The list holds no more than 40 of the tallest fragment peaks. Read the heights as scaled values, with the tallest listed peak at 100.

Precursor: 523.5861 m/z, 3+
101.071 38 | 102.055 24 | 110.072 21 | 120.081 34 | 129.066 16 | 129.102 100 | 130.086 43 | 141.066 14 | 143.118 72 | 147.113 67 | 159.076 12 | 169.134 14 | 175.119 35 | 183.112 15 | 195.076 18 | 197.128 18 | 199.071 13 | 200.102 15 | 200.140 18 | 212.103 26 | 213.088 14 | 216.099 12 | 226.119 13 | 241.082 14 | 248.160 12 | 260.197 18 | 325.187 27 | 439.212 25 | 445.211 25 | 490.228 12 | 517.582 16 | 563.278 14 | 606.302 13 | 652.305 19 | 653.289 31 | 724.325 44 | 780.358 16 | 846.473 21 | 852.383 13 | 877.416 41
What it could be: {"QETSEQSKEDFLK": "uncertain, 60%"}
Measured neutral mass: 1567.736 Da
Annotated peaks: 101.071 [a1] | 102.055 [imm. E] | 120.081 [imm. F] | 129.102 [y1-H2O] | 130.086 [y1-NH3] | 147.113 [y1] | 241.082 [b2-NH3] | 260.197 [y2] | 517.582 [precursor-H2O^3]

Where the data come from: Origin (species): Chlorella vulgaris. Sample details: material: whole cells; treatment: spark discharge; extract: pellet; time: directly processed. Proteolysis: trypsin. Which instrument and fragmentation? Q Exactive and HCD.